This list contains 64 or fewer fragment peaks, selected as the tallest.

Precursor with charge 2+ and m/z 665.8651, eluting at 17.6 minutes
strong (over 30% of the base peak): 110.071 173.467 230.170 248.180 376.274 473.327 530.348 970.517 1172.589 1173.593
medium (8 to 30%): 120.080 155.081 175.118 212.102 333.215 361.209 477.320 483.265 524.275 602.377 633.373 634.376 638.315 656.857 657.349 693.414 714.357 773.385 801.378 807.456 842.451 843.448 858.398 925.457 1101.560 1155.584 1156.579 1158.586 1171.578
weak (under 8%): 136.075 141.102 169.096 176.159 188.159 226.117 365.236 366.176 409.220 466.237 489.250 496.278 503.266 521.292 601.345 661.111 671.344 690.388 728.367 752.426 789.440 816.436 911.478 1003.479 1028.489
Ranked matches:
1) [TMT6plex]-MYNYGPK[TMT6plex], 0.99
Elemental formula: C56[13C]8H97N11[15N]2O15S; Calculated monoisotopic mass: 1329.7157 Da; Precursor mass error: -0.0 ppm; Explained intensity: 41%; Bond coverage: 6 of 6; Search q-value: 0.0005; Organism: Chaetomium thermophilum; Observed mass: 1329.716 Da; Order not fixed by the main ion series: none
Annotation:
136.08  imm(Y)
230.17  whole tag
333.22  a_1
361.21  b_1
376.27  y_1
473.33  y_2
496.28  a_2
524.28  b_2
530.35  y_3
638.32  b_3
656.86  precursor-H2O²⁺
657.35  precursor-NH3²⁺
693.41  y_4
773.39  a_4
801.38  b_4
807.46  y_5
858.40  b_5
970.52  y_6

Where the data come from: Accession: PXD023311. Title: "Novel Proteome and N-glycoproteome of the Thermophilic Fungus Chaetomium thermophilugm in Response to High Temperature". This sample is of Thermochaetoides thermophila origin. The sample: strain: CGMCC 3.17990; material: mycelium; medium: CCM medium; time: 3 days growth; temperature: 30, 50 and 55 °C mixed in one TMT set; fraction: 2. Proteins were subjected to digestion with trypsin. Mass spectrometer Q Exactive Plus, fragmentation HCD.